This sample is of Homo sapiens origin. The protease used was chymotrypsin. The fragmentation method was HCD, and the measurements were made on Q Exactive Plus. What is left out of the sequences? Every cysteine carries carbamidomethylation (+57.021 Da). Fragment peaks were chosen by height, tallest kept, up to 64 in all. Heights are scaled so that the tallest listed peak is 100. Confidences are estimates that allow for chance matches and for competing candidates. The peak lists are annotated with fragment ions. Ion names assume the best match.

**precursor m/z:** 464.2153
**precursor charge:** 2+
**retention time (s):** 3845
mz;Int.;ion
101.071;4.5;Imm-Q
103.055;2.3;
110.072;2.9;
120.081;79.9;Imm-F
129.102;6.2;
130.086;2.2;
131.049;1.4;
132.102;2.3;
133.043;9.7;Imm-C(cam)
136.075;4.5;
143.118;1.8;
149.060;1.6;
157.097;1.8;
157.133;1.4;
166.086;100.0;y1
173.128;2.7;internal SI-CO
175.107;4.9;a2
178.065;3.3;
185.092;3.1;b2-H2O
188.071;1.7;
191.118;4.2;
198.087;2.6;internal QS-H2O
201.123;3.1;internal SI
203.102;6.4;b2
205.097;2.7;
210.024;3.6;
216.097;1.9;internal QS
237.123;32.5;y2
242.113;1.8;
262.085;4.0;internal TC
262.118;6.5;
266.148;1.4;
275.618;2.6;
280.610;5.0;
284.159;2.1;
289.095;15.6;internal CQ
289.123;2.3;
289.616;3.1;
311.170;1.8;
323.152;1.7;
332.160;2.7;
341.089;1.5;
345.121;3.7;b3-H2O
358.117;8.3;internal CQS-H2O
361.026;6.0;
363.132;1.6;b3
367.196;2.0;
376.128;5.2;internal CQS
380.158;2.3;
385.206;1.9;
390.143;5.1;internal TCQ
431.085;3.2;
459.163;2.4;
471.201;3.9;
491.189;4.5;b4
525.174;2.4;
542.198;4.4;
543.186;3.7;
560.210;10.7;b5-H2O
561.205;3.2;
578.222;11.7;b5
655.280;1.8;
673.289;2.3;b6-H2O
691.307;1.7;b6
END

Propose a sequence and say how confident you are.
TTCQSIAF
Certainty: secure

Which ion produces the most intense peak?
m/z 166.086 is assigned as y1, that is, the last residue (F), charge 1+.

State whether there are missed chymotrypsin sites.
None were missed.

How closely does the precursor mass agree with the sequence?
The m/z calculates to 464.2157, so the error is -0.8 ppm.

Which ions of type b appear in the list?
b2, b3, b4, b5 and b6.